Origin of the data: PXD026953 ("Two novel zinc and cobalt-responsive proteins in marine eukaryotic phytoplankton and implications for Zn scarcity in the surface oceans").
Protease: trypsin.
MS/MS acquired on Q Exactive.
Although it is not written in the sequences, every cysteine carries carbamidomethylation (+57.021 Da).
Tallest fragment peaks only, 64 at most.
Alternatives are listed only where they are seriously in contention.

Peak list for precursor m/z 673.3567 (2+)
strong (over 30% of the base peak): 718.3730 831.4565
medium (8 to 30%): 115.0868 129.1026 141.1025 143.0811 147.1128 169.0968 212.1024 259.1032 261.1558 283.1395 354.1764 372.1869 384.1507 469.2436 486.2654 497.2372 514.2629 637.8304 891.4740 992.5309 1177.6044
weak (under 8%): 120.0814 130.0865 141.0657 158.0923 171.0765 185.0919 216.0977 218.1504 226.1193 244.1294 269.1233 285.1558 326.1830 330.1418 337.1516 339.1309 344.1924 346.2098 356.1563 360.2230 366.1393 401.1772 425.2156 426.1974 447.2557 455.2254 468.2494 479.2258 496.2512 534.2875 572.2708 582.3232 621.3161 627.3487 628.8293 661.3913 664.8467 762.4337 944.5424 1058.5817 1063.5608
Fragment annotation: 147.11: y1+, 261.16: y2+, 360.22: y3+, 661.39: y6+, 762.43: y7+, 891.47: y8+, 992.53: y9+, 1063.56: y10+, 1177.60: y11+, 637.83: y12++, 169.10: b2+, 283.14: b3+, 354.18: b4+, 455.23: b5+, 129.10: y1-H2O+, 130.09: y1-NH3+, 244.13: y2-NH3+, 628.83: y12-H2O++, 337.15: b4-NH3+, 141.10: a2+, 326.18: a4+
Rank 1: APNATETTSLVNK (good)
Explained intensity: 32%; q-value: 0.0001; Protein: Major facilitator superfamily (MFS) profile domain-containing protein (THAPSDRAFT_22565, B8C1V2); Location: 2-14; Precursor neutral mass: 1344.699 Da; Residues the ladder does not order: T8-L10
Apparently also in the isolation window: AASGNIIPSSTGAAK (2+, m/z 672.86): 143.08: b2+, 218.15: y2+, 346.21: y4+, 401.18: b5+, 447.26: y5+, 514.26: b6+, 534.29: y6+, 621.32: y7+, 627.35: b7+, 718.37: y8+, 831.46: y9+, 944.54: y10+, 1058.58: y11+